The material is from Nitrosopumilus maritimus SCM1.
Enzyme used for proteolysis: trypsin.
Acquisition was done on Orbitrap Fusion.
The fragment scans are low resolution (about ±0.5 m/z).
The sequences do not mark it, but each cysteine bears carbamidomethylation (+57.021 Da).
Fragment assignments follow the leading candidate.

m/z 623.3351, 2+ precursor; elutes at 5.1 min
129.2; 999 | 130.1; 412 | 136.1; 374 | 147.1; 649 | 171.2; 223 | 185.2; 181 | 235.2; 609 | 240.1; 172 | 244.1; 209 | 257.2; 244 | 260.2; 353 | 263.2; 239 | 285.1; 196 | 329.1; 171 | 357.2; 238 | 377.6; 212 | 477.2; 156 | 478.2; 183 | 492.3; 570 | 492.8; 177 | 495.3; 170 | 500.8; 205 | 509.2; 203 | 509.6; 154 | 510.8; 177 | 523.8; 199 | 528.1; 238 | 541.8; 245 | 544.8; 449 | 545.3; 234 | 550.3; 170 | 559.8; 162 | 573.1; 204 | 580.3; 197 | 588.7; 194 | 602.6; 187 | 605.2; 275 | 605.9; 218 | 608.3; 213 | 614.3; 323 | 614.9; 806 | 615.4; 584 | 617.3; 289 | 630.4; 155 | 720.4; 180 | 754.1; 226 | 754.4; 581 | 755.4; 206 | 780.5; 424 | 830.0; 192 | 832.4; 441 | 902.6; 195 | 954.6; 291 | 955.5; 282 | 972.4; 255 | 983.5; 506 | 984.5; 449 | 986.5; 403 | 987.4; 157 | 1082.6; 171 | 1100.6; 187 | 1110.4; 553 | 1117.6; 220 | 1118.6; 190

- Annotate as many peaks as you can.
  147.1 -> y1 | 617.3 -> y5 | 754.4 -> y6 | 954.6 -> y8 | 1117.6 -> y9 | 492.3 -> b4 | 129.2 -> y1-H2O | 1100.6 -> y9-NH3 | 983.5 -> b8-NH3 | 1082.6 -> b9-NH3 | 550.3 -> b9 2+ or y9-H2O 2+ | 614.3 -> parent-H2O 2+ | 136.1 -> immonium Y | 755.4 -> y6 isotope | 1118.6 -> y9 isotope

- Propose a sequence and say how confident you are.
  KYSIHEQNVK
Confidence in the match: 99%